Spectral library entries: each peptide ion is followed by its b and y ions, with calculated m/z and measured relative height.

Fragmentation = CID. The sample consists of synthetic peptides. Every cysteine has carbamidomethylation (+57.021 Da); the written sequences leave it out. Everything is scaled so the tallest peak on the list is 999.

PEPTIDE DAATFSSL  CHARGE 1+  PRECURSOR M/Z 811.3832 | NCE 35
	306.166 | 62 <y3>
	359.156 | 109 <b4>
	453.234 | 375 <y4>
	506.225 | 656 <b5>
	554.282 | 531 <y5>
	593.257 | 874 <b6>
	625.319 | 297 <y6>
	680.289 | 999 <b7>
	696.356 | 16 <y7>

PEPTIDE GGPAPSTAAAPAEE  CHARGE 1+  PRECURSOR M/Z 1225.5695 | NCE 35
	445.193 | 90 <y4>
	467.225 | 10 <b6>
	516.230 | 30 <y5>
	568.273 | 20 <b7>
	639.310 | 120 <b8>
	658.304 | 30 <y7>
	710.347 | 150 <b9>
	759.352 | 10 <y8>
	781.384 | 999 <b10>
	878.437 | 20 <b11>
	943.437 | 480 <y10>
	949.474 | 110 <b12>
	1078.516 | 450 <b13>
	1111.527 | 220 <y12>

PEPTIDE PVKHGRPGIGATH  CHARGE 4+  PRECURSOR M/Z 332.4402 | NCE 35
	129.066 | 326 <y2 2+>
	156.077 | 521 <y1>
	163.115 | 43 <b3 2+>
	193.095 | 65 <y4 2+>
	197.128 | 152 <b2>
	231.645 | 174 <b4 2+>
	257.124 | 152 <y2>
	258.157 | 65 <b7 3+>
	277.165 | 152 <b8 3+>
	289.159 | 109 <y9 3+>
	314.859 | 673 <b9 3+>
	325.223 | 195 <b3>
	326.674 | 130 <y7 2+>
	334.846 | 22 <y10 3+>
	338.206 | 22 <b6 2+>
	357.545 | 130 <b11 3+>
	377.544 | 217 <y11 3+>
	385.183 | 739 <y4>
	386.732 | 130 <b7 2+>
	391.228 | 261 <b12 3+>
	404.725 | 152 <y8 2+>
	410.567 | 847 <y12 3+>
	415.243 | 565 <b8 2+>
	433.236 | 999 <y9 2+>
	471.785 | 282 <b9 2+>
	500.296 | 239 <b10 2+>
	501.765 | 912 <y10 2+>
	535.815 | 673 <b11 2+>

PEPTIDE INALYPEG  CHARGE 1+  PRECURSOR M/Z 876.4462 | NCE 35
	299.171 | 110 <b3>
	302.135 | 100 <y3>
	412.255 | 20 <b4>
	465.198 | 160 <y4>
	575.319 | 999 <b5>
	578.282 | 20 <y5>
	649.319 | 30 <y6>
	672.372 | 30 <b6>
	763.362 | 20 <y7>
	801.414 | 90 <b7>

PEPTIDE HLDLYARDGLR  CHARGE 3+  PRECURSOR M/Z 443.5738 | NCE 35
	175.119 | 30 <y1>
	251.150 | 180 <b2>
	345.224 | 170 <y3>
	366.177 | 80 <b3>
	425.730 | 70 <y7 2+>
	435.235 | 40 <b7 2+>
	460.251 | 30 <y4>
	479.261 | 30 <b4>
	482.272 | 509 <y8 2+>
	492.749 | 160 <b8 2+>
	521.259 | 30 <b9 2+>
	539.786 | 999 <y9 2+>
	577.801 | 70 <b10 2+>
	596.328 | 929 <y10 2+>
	642.325 | 20 <b5>